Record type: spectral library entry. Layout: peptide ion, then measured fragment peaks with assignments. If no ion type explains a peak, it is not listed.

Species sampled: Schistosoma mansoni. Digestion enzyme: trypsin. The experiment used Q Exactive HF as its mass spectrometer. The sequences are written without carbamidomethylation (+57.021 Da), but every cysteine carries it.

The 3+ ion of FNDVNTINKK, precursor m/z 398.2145
84.081 12 [K-NH3 immonium]
86.097 17 [L/I immonium]
87.056 8 [N immonium]
88.039 4 [D immonium]
120.081 100 [F immonium]
129.102 12 [y1-H2O+]
130.086 3 [y1-NH3+]
147.113 6 [y1+]
187.107 11 [int(DV-CO)]
187.143 3 [int(TI-CO)]
202.082 4 [int(ND-CO)]
215.103 2 [int(DV)]
215.139 3 [int(TI)]
230.077 9 [int(ND)]
243.145 7 [int(NK)]
245.092 2 [b2-NH3+]
262.119 2 [b2+]
275.207 4 [y2+]
329.145 4 [int(NDV)]
329.181 2 [int(NTI)]
372.224 4 [y3-NH3+]
377.145 7 [b3+]
389.250 13 [y3+]
502.334 6 [y4+]
603.382 9 [y5+]
699.415 3 [y6-H2O+]
700.403 7 [y6-NH3+]
717.424 20 [y6+]
816.492 6 [y7+]
P(correct): 0.99